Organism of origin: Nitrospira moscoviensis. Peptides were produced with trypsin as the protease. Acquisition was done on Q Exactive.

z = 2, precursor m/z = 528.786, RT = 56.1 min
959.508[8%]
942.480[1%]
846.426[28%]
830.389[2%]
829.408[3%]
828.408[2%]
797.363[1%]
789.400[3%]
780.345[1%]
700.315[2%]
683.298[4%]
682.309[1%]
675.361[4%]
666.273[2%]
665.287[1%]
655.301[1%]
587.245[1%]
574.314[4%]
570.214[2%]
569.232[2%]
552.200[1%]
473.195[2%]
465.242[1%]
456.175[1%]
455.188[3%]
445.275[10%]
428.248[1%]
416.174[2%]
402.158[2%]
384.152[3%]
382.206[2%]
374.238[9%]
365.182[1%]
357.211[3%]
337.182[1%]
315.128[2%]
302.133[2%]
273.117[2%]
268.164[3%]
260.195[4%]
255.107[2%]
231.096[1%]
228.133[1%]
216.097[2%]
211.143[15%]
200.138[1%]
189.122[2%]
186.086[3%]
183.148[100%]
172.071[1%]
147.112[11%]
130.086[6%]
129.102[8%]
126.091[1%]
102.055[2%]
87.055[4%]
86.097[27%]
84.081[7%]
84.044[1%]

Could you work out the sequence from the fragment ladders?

In neutral form, the 2+ precursor at m/z 528.786 has a mass of 1055.557 Da.

We read the y series from the C-terminus, starting from water plus a proton (19.018):
y1 147.112: +128.094 = K
y2 260.195: +113.083 = L/I
y3 374.238: +114.043 = N
y4 445.275: +71.037 = A
y5 574.314: +129.039 = E
y6 675.361: +101.047 = T
y7 789.400: +114.039 = N
y8 846.426: +57.026 = G
y9 959.508: +113.082 = L/I
What remains between the final y ion and the whole peptide (MH+)? 97.06 = P

The b ladder begins at 1.007 (a proton) and is read from the N-terminus:
b2 211.143: +210.136 = a gap that may be L/I + P (this step gives no order)
b3 268.164: +57.021 = G
b4 382.206: +114.042 = N
b? 797.363: +415.157 = a gap that this step does not resolve
From: last b ion; to: whole peptide (MH+ - H2O); difference: 241.19 = a gap that may be K + L/I (this step gives no order)

Matched peptide: PIGNTEANLK. Calculated mass: 1055.561 Da. The ladders do not distinguish L from I.

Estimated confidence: 99%
Marked peaks: y_1 (147.11) | y_2 (260.20) | y_3 (374.24) | y_4 (445.28) | y_5 (574.31) | y_6 (675.36) | y_7 (789.40) | y_8 (846.43) | y_9 (959.51) | b_2 (211.14) | b_3 (268.16) | b_4 (382.21) | b_8 (797.36) | y_1-H2O (129.10) | y_1-NH3 (130.09) | y_3-NH3 (357.21) | y_4-NH3 (428.25) | y_8-H2O (828.41) | y_8-NH3 (829.41) | y_9-NH3 (942.48) | b_4-NH3 (365.18) | b_5-H2O (465.24) | b_8-NH3 (780.35) | a_2 (183.15) | internal GN (172.07) | internal AN (186.09) | internal NL-CO (200.14) | internal NT (216.10) | internal NL (228.13) | internal TE (231.10) | internal GNT-H2O (255.11) | internal GNT (273.12) | internal TEA (302.13) | internal EAN (315.13) | internal GNTE (402.16) | internal NTEA (416.17) | imm E-H2O (84.04) | imm K-NH3 (84.08) | imm L/I (86.10) | imm N (87.06) | imm E (102.06)